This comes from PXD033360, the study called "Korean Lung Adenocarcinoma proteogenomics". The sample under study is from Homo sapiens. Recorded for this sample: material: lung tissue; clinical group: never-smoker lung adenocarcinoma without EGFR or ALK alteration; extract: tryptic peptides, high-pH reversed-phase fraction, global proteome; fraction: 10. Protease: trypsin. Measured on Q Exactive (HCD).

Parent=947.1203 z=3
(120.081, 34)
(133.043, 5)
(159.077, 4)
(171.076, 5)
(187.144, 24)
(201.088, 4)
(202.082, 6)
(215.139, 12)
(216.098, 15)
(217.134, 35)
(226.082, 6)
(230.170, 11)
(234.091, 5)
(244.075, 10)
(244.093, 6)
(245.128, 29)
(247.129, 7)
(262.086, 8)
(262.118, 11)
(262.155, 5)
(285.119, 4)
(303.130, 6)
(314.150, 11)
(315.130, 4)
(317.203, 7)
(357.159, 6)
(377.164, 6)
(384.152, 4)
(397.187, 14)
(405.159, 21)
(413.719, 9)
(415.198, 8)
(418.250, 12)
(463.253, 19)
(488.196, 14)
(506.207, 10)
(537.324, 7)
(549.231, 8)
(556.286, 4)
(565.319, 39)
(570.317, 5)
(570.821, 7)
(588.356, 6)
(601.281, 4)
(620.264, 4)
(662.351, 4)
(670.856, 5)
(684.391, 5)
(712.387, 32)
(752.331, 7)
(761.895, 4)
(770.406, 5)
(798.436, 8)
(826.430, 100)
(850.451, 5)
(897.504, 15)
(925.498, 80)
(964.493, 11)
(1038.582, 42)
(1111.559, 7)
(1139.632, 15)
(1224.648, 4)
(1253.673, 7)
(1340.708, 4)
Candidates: {"[TMT6plex]-STFFNVLTNSQASAENFPFC[Carbamidomethyl]TID": 0.99}
Mods: a TMT 6/10/11-plex tag on the N-terminus and carbamidomethylation on C20 | Mass error: +0.6 ppm | Matched intensity: 78% | Bonds covered: 12 of 22 | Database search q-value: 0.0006 | Protein: Obg-like ATPase 1 (OLA1, Q9NTK5) | Position in protein: 36-58 | Organism: Homo sapiens | Peptide ends: one end was not made by the enzyme | Order not shown by the fragments: Q11-F17, P18-T21, I22-D23
Fragment matches:
(120.081, 34) [Imm-F]
(133.043, 5) [Imm-C(cam)]
(159.077, 4) [int. AS]
(171.076, 5) [unassigned]
(187.144, 24) [int. LT-CO]
(201.088, 4) [int. AE]
(202.082, 6) [int. NS]
(215.139, 12) [int. LT]
(216.098, 15) [int. TN]
(217.134, 35) [int. FP-CO]
(226.082, 6) [int. EN-H2O]
(230.170, 11) [cleaved tag]
(234.091, 5) [int. C[Carbamidomethyl]T-CO]
(244.075, 10) [int. C[Carbamidomethyl]T-H2O]
(244.093, 6) [int. EN]
(245.128, 29) [int. FP]
(247.129, 7) [y2]
(262.086, 8) [int. C[Carbamidomethyl]T]
(262.118, 11) [int. FN]
(262.155, 5) [unassigned]
(285.119, 4) [int. TNS-H2O]
(303.130, 6) [int. TNS]
(314.150, 11) [unassigned]
(315.130, 4) [int. AEN]
(317.203, 7) [b1]
(357.159, 6) [unassigned]
(377.164, 6) [unassigned]
(384.152, 4) [unassigned]
(397.187, 14) [unassigned]
(405.159, 21) [int. PFC[Carbamidomethyl]]
(413.719, 9) [unassigned]
(415.198, 8) [unassigned]
(418.250, 12) [b2]
(463.253, 19) [unassigned]
(488.196, 14) [unassigned]
(506.207, 10) [int. PFC[Carbamidomethyl]T]
(537.324, 7) [a3]
(549.231, 8) [unassigned]
(556.286, 4) [unassigned]
(565.319, 39) [b3]
(570.317, 5) [unassigned]
(570.821, 7) [unassigned]
(588.356, 6) [unassigned]
(601.281, 4) [unassigned]
(620.264, 4) [unassigned]
(662.351, 4) [unassigned]
(670.856, 5) [unassigned]
(684.391, 5) [a4]
(712.387, 32) [b4]
(752.331, 7) [y6]
(761.895, 4) [unassigned]
(770.406, 5) [unassigned]
(798.436, 8) [a5]
(826.430, 100) [b5]
(850.451, 5) [unassigned]
(897.504, 15) [a6]
(925.498, 80) [b6]
(964.493, 11) [unassigned]
(1038.582, 42) [b7]
(1111.559, 7) [unassigned]
(1139.632, 15) [b8]
(1224.648, 4) [unassigned]
(1253.673, 7) [b9]
(1340.708, 4) [b10]